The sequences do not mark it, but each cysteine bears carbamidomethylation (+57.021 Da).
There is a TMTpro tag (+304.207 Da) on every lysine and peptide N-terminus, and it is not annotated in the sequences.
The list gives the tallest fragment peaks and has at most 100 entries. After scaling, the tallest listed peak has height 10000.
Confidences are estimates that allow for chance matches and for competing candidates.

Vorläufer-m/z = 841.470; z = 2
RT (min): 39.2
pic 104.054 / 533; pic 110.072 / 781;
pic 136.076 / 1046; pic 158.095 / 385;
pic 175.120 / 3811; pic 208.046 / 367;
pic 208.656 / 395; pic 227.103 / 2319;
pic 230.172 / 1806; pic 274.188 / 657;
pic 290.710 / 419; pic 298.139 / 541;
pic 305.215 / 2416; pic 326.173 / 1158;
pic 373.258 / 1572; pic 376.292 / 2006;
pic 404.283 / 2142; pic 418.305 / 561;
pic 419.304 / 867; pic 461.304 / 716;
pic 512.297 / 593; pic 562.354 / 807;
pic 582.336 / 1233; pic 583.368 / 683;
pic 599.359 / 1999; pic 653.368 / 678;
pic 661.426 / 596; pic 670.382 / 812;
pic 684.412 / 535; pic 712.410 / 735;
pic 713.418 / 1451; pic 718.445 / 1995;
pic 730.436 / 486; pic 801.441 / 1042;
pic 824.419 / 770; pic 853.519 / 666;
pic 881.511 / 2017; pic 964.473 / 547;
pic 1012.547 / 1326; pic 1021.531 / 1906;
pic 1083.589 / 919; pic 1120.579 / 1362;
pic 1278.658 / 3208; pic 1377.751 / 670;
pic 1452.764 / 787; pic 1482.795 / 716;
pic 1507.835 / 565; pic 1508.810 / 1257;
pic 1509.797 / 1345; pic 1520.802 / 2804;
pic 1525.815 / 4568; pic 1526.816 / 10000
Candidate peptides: {"VGTVGYMAPEVVR": "confident"}
PTMs: only the fixed ones
Chemical formula: C69[13C]7H125N17[15N]2O21S
Intensity explained: 53%
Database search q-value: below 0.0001
Species: Mus musculus
Measured neutral mass: 1680.925 Da
Order not shown by the fragments: P9-E10
Marked peaks: 104.054 is immonium M, 136.076 is immonium Y, 158.095 is y1-NH3, 175.120 is y1, 227.103 is internal-PE, 274.188 is y2, 298.139 is internal-APE, 305.215 is intact tag, 326.173 is internal-PEV, 373.258 is y3, 376.292 is a1, 404.283 is b1, 461.304 is b2, 562.354 is b3, 599.359 is y5, 653.368 is y6-NH3, 661.426 is b4, 670.382 is y6, 718.445 is b5, 801.441 is y7, 853.519 is a6, 881.511 is b6, 1012.547 is b7, 1021.531 is y9, 1083.589 is b8, 1120.579 is y10, 1278.658 is y12, 1507.835 is b12

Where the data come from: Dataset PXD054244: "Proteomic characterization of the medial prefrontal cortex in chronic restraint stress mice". Source organism: Mus musculus. Proteins were digested with trypsin. The measurements were made on Orbitrap Fusion Lumos.